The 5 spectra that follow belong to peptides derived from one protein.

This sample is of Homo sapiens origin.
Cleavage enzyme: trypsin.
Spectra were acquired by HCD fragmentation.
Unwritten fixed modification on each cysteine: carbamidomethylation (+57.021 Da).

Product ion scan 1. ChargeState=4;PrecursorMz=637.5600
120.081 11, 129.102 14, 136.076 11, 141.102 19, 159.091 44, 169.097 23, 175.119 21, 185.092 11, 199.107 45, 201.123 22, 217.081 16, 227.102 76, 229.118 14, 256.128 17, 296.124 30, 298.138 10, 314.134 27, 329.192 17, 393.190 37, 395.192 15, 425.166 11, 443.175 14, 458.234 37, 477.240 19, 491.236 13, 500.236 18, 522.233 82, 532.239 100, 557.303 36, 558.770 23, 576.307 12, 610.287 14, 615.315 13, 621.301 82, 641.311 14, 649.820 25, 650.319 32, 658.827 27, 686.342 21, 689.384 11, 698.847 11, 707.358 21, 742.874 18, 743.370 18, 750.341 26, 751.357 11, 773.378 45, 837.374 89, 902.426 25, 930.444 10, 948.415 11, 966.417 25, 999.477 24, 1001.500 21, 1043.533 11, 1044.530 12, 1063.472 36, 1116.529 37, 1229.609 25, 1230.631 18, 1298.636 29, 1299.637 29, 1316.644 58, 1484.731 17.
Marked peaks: 141.102 = internal-PA-CO | 159.091 = immonium W | 169.097 = internal-PA | 175.119 = y1 | 185.092 = internal-SP | 199.107 = internal-PE-CO | 201.123 = internal-LS | 217.081 = internal-ES | 227.102 = internal-PE | 229.118 = internal-EV | 256.128 = internal-SPA | 296.124 = internal-PES-H2O | 298.138 = internal-APE | 314.134 = internal-PES | 329.192 = y3-CH4SO | 393.190 = y3 | 395.192 = internal-PAPE | 443.175 = internal-PESE | 458.234 = y4-CH4SO | 500.236 = y9-CH4SO(2+) | 522.233 = y4 | 532.239 = y9(2+) | 557.303 = y5-CH4SO | 558.770 = b9(2+) | 615.315 = b10(2+) | 621.301 = y5 | 649.820 = b11-H2O(2+) | 650.319 = b11-NH3(2+) | 658.827 = b11(2+) | 686.342 = y6-CH4SO | 698.847 = b12-NH3(2+) | 707.358 = b12(2+) | 742.874 = b13(2+) | 743.370 = b13(2+) isotope | 750.341 = y6 | 773.378 = y7-CH4SO | 837.374 = y7 | 902.426 = b7 | 948.415 = y8-H2O | 966.417 = y8 | 999.477 = y9-CH4SO | 1001.500 = b8 | 1063.472 = y9 | 1116.529 = b9 | 1229.609 = b10 | 1298.636 = b11-H2O | 1299.637 = b11-H2O isotope | 1316.644 = b11 | 1484.731 = b13
ID: WSTLREEVDLSPAPESEVEAM[Oxidation]R
Match probability: 0.90

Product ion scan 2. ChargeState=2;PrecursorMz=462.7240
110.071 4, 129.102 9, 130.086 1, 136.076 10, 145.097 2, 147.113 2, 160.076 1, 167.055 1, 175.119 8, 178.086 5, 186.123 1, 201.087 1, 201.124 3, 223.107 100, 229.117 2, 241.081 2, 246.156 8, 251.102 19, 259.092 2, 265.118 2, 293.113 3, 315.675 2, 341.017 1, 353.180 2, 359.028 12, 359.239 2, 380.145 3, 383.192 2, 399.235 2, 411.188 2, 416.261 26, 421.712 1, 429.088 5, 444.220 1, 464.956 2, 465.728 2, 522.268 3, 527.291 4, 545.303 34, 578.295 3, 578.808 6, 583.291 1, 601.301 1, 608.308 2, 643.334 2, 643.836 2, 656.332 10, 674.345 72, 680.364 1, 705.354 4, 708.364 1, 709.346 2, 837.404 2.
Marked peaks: 136.076 = immonium Y | 175.119 = y1 | 223.107 = a2 | 241.081 = internal-Q[Deamidated]E-H2O | 246.156 = y2 | 251.102 = b2 | 259.092 = internal-Q[Deamidated]E | 265.118 = internal-YQ[Deamidated]-CO | 293.113 = internal-YQ[Deamidated] | 359.239 = y3 | 380.145 = b3 | 399.235 = y4-NH3 | 416.261 = y4 | 527.291 = y5-H2O | 545.303 = y5 | 656.332 = y6-H2O | 674.345 = y6 | 837.404 = y7
ID: SYQ[Deamidated]EGLAR
Match probability: 0.99

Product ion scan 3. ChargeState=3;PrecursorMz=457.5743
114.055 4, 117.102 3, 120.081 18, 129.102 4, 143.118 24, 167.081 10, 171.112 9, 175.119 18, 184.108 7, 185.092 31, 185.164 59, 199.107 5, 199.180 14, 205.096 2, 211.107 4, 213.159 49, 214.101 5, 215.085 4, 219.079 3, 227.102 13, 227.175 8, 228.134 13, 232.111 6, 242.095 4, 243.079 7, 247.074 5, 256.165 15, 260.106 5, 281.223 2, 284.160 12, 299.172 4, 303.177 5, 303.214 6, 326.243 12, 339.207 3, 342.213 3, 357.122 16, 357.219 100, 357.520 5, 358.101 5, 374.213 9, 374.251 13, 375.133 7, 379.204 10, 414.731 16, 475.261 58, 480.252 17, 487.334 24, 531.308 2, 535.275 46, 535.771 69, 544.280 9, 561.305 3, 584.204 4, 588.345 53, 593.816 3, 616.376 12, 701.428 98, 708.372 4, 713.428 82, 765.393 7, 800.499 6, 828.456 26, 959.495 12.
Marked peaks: 114.055 = b1 | 143.118 = internal-AV-CO | 167.081 = b2-H2O | 171.112 = internal-AV | 175.119 = y1 | 185.092 = b2 | 199.107 = internal-PE-CO | 219.079 = internal-MD-CO | 227.102 = internal-PE | 228.134 = internal-VQ | 232.111 = internal-QM-CO | 247.074 = internal-MD | 256.165 = a3 | 260.106 = internal-QM | 284.160 = b3 | 299.172 = internal-AVQ | 303.214 = y2 | 357.219 = y6(2+) | 374.251 = y3 | 375.133 = internal-QMD | 414.731 = y7(2+) | 480.252 = y8(2+) | 487.334 = y4 | 535.275 = y9-H2O(2+) | 535.771 = y9-NH3(2+) | 544.280 = y9(2+) | 593.816 = y10(2+) | 616.376 = y5 | 713.428 = y6 | 828.456 = y7 | 959.495 = y8
ID: [Acetyl]-AAVQMDPELAKR
Match probability: 0.99

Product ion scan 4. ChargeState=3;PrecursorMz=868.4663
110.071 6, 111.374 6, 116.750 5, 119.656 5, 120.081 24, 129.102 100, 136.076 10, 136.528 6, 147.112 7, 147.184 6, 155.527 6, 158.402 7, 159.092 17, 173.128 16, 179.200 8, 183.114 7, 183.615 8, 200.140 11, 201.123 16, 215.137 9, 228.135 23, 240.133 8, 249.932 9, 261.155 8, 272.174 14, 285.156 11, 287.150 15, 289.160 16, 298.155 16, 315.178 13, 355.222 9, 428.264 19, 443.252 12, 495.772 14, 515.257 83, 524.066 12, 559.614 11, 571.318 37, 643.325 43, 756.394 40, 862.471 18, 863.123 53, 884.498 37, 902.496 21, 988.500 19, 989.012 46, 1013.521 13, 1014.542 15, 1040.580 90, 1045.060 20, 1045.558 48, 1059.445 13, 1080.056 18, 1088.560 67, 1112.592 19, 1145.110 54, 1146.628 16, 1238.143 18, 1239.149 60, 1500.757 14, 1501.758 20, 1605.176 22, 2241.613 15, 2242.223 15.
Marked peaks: 120.081 = immonium F | 159.092 = immonium W | 173.128 = internal-IS-CO | 201.123 = internal-IS | 215.137 = internal-LT | 289.160 = y2 | 298.155 = b2-NH3 | 315.178 = b2 | 428.264 = b3 | 495.772 = b8(2+) | 515.257 = y4 | 643.325 = y5 | 756.394 = y6 | 862.471 = parent-H2O(3+) | 884.498 = y7 | 988.500 = y17(2+) | 1013.521 = y8 | 1045.060 = b18(2+) | 1045.558 = b18(2+) isotope | 1080.056 = y19-NH3(2+) | 1088.560 = y19(2+) | 1112.592 = y9 | 1145.110 = y20(2+) | 1238.143 = y21(2+) | 1500.757 = y13 | 1501.758 = y13 isotope
ID: KWISLTNFISEATVEKLQPENR
Match probability: 0.99

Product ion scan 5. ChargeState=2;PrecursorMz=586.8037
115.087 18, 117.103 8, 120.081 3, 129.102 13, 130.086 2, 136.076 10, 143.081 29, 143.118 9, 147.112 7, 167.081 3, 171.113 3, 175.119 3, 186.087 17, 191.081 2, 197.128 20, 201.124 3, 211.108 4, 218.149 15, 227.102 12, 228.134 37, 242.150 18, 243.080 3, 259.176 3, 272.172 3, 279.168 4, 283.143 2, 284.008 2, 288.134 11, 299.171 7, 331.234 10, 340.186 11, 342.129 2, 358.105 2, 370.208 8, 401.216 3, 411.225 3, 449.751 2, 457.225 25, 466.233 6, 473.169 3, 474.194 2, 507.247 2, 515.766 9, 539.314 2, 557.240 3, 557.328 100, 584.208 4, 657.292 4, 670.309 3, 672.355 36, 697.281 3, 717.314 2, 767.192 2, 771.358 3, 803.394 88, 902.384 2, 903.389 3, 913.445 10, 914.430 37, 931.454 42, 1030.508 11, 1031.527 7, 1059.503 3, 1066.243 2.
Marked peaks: 115.087 = a2 | 129.102 = y1-H2O | 130.086 = y1-NH3 | 143.081 = b2 | 143.118 = internal-AV-CO | 147.112 = y1 | 171.113 = internal-AV | 201.124 = y2-NH3 | 218.149 = y2 | 227.102 = internal-PE | 228.134 = internal-VQ | 242.150 = b3 | 279.168 = y5(2+) | 299.171 = internal-AVQ | 331.234 = y3 | 340.186 = internal-PEL | 342.129 = internal-DPE | 370.208 = b4 | 411.225 = internal-PELA | 457.225 = y8-H2O(2+) | 466.233 = y8(2+) | 473.169 = internal-MDPE | 507.247 = y9-NH3(2+) | 515.766 = y9(2+) | 539.314 = y5-H2O | 557.328 = y5 | 672.355 = y6 | 803.394 = y7 | 913.445 = y8-H2O | 914.430 = y8-NH3 | 931.454 = y8
ID: AAVQMDPELAK
Match probability: 0.99

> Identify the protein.
Protein AAR2 homolog (AAR2, Q9Y312).

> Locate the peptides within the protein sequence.
AAVQMDPELAK (2-12), AAVQMDPELAKR (2-13), WSTLREEVDLSPAPESEVEAMR (91-112), KWISLTNFISEATVEKLQPENR (132-153), SYQEGLAR (187-194).

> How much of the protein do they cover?
Of the 384 residues in the protein, the peptides cover 64, or 17%.